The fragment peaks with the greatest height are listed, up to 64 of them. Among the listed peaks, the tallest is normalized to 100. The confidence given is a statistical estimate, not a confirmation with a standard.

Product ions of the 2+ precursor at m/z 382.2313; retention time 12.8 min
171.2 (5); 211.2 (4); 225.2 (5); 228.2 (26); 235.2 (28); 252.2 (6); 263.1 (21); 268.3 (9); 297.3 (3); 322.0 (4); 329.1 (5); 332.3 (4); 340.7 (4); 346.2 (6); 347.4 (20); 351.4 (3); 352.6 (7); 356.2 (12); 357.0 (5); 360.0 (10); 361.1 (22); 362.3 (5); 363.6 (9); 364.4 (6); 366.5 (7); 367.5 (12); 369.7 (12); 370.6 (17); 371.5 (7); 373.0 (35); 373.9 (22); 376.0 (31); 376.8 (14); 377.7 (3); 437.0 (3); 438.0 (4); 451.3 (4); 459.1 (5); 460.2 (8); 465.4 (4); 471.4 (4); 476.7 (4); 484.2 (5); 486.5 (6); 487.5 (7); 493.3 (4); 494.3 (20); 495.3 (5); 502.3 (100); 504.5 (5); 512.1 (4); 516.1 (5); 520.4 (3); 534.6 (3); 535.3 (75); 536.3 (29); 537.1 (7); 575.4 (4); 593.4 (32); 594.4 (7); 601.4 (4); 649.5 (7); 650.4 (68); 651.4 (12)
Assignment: IGVNQPK(+8.01) [very likely]
PTMs: a heavy SILAC label on K7 | Chemical formula: C27[13C]6H58N8[15N]2O10 | Calculated monoisotopic mass: 762.4479 Da | Share of listed intensity explained: 25% | Cleavages seen: 3 of 6 | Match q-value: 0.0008 | From protein: T-complex protein 1 subunit beta (Cct2, P80314) | Taxon: Mus musculus | Residues the ladder does not order: N4-K7
Annotated peaks: 650.4 is y6, 373.0 is p-H2O 2+, 593.4 is y5, 235.2 is y2-NH3, 494.3 is y4, 651.4 is y6 isotope, 594.4 is y5 isotope, 171.2 is b2

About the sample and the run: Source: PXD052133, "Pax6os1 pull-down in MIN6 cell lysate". Origin (species): Mus musculus. Sample conditions: strain: MIN6; material: cell lysate; treatment: RNA pull-down; bait: Pax6os1 (heavy) mixed with Slc16a1 3' UTR control (light). enzyme=trypsin. The fragmentation method was CID, and the measurements were made on Orbitrap Fusion. The fragment scans are low resolution (about ±0.5 m/z).